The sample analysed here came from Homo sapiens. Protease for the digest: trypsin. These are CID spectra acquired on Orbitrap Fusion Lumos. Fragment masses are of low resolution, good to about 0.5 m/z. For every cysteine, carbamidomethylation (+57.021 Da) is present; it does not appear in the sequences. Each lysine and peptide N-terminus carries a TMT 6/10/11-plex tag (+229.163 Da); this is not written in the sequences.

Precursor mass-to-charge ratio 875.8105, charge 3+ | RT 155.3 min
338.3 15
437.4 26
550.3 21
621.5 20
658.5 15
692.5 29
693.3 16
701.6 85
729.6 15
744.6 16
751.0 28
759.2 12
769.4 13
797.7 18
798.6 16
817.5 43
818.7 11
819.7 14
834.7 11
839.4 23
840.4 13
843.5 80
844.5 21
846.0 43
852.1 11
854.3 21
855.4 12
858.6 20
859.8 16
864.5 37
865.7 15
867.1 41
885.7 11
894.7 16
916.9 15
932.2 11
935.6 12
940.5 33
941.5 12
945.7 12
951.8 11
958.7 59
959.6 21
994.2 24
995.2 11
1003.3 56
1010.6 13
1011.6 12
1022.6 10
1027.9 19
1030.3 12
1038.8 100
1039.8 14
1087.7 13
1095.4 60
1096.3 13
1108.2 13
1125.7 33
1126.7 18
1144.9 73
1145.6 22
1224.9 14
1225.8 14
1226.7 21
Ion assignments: 338.3: y2+, 437.4: y3+, 550.3: y4+, 621.5: y5+, 658.5: b4+, 692.5: y6+, 693.3: y6+ 13C, 701.6: b12++, 729.6: b5+, 751.0: b13++, 834.7: b15-H2O++, 839.4: y7+, 840.4: y7+ 13C, 843.5: b15++, 940.5: y8+, 941.5: y8+ 13C, 958.7: b17-H2O++, 1003.3: b18++, 1038.8: b19++, 1087.7: b9+, 1095.4: b20++, 1125.7: y10+, 1126.7: y10+ 13C, 1144.9: b21++, 1224.9: y11+
Sequence: TDIVAGSTIDQAVNATFAALVYR, probability 99%
Modifications: only the fixed ones
Elemental formula: C114[13C]4H190N29[15N]O37
Calculated monoisotopic mass: 2624.4013 Da
Intensity explained: 56%
Source protein: Zinc finger ZZ-type and EF-hand domain-containing protein 1 (ZZEF1, O43149)
Protein positions: 1325-1347
Protein's organism: Homo sapiens
Observed mass: 2624.410 Da
Stretches of unproven order: T1-V4, G6-I9, D10-A12, N14-A15, Y22-R23